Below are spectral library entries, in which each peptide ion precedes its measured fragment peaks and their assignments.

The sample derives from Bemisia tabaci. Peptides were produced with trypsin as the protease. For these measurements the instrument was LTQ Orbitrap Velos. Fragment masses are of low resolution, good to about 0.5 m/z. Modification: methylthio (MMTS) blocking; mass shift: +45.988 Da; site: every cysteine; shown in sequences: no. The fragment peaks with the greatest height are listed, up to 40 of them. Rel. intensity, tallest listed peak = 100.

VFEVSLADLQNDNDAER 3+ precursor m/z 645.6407
376.49	18
417.45	11
472.51	16
475.29	18 <b4>
481.45	31 <y8++>
487.77	12 <b9++>
537.60	20 <y9++>
538.36	13
586.40	17
595.40	53 <y10++>
604.32	15 <y5>
622.06	19
627.32	12
628.32	21
629.34	11
630.87	100 <y11++>
634.07	23
636.94	14
657.33	14 <b6-H2O or b12-H2O++>
675.31	36 <b6>
676.31	11 <b6 13C>
719.31	17 <y6>
722.52	14
728.26	18 <b7-H2O>
730.76	28 <y13++>
731.46	26
746.33	26 <b7>
747.34	11 <b7 13C>
772.01	20
780.58	23
816.33	13 <b15++ or y7-NH3>
833.25	61 <y7>
834.27	25 <y7 13C>
836.55	29
845.06	53 <y15++>
845.83	10
861.38	37 <b8>
862.46	16 <b8 13C>
961.21	17 <y8>
1102.48	10 <b10>
Match probability: 99%